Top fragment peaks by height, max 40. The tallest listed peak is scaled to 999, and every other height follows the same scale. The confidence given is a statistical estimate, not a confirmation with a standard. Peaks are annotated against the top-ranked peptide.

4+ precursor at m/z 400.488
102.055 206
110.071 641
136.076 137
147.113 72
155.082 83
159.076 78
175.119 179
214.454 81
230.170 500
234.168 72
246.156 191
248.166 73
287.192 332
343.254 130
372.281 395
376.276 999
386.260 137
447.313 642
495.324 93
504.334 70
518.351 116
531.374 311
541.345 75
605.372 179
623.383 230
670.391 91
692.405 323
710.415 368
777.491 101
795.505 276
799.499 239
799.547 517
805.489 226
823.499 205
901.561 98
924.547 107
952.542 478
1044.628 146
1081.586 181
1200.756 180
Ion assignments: 376.276 -> y1 +K(+229.16), 447.313 -> y2 +A, 518.351 -> y3 +A, 495.324 -> b2 +HK(+229.16), 248.166 -> b2++, 623.383 -> b3 +Q, 710.415 -> b4 +S, 823.499 -> b5 +L, 952.542 -> b6 +E, 1081.586 -> b7 +E, 605.372 -> b3-H2O, 692.405 -> b4-H2O, 805.489 -> b5-H2O, 795.505 -> a5, 924.547 -> a6, 102.055 -> immonium E, 110.071 -> immonium H, 230.170 -> tag ion
Proposed peptide: HK(+229.16)QSLEEAAK(+229.16)
Confidence: 99%
Mods: a TMT 6/10/11-plex tag on K2 and a TMT 6/10/11-plex tag on K10; Chemical formula: C64[13C]8H121N17[15N]2O21; Bond coverage: 8 of 9; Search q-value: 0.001; Taxon: Homo sapiens

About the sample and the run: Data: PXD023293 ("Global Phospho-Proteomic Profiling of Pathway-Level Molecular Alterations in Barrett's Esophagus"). Biological source: Homo sapiens. Sample details: material: esophageal biopsy; multiplexed: Barrett's esophagus, paired adjacent normal and non-Barrett's control biopsies. The protease used was trypsin. Data were collected on Q Exactive HF-X. Processing: isotope clusters collapsed and converted to charge 1; other peaks left as measured.